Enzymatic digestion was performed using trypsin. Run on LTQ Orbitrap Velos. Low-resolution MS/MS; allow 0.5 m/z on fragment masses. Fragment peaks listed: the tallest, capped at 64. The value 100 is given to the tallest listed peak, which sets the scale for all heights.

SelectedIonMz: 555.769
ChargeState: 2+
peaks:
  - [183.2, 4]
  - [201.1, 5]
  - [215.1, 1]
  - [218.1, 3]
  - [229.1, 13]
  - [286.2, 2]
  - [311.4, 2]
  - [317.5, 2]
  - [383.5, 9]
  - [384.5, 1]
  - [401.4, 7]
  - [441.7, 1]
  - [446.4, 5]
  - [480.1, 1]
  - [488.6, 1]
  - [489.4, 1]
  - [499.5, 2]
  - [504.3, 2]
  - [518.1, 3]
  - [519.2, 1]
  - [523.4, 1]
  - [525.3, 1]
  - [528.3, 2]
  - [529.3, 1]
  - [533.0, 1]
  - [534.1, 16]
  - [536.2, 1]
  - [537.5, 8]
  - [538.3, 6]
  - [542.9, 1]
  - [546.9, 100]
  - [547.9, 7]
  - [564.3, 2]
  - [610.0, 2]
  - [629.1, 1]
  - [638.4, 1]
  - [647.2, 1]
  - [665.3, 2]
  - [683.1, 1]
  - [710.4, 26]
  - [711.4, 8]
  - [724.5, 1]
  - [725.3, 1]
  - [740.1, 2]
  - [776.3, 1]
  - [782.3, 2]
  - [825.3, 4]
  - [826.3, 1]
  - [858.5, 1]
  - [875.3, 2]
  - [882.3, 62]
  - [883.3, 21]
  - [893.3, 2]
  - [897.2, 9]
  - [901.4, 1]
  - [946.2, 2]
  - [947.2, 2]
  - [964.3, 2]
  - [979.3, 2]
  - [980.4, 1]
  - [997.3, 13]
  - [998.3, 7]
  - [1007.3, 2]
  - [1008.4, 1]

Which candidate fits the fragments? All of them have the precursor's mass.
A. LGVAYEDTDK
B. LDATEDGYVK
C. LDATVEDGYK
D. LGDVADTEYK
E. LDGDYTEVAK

E, that is, LDGDYTEVAK.

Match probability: 99%
Peak assignments: 546.9 is parent-H2O 2+ | 882.3 is y8 | 710.4 is y6 | 883.3 is y8 isotope | 997.3 is y9 | 229.1 is b2 | 711.4 is y6 isotope | 998.3 is y9 isotope | 446.4 is y4 | 825.3 is y7 | 218.1 is y2 | 875.3 is b8-H2O | 964.3 is b9 | 946.2 is b9-H2O | 979.3 is y9-H2O | 947.2 is b9-H2O isotope | 980.4 is y9-H2O isotope | 826.3 is y7 isotope